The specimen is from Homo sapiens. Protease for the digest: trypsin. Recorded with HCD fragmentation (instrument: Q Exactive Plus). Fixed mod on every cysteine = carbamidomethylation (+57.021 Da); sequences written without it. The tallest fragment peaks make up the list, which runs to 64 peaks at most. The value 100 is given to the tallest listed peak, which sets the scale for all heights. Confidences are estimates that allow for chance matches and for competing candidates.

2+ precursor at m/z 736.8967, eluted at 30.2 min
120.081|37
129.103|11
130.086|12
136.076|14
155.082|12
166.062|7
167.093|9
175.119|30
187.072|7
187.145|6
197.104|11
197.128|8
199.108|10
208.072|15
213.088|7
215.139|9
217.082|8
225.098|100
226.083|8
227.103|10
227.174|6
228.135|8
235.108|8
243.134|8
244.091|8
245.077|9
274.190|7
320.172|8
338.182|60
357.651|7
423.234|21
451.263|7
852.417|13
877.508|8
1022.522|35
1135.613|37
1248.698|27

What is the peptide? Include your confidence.
#1 SHLLGINVTDFTR (almost certain, 99%)

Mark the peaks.
175.119 (y1) | 423.234 (y3) | 852.417 (y7) | 1022.522 (y9) | 1135.613 (y10) | 1248.698 (y11) | 225.098 (b2) | 338.182 (b3) | 451.263 (b4) | 320.172 (b3-H2O) | 197.104 (a2) | 217.082 (int(TD)) | 227.174 (int(LL)) | 228.135 (int(IN)) | 120.081 (F immonium)

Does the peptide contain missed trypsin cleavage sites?
No missed cleavages.

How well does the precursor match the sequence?
The m/z should be 736.8964 in theory, so the error is +0.4 ppm.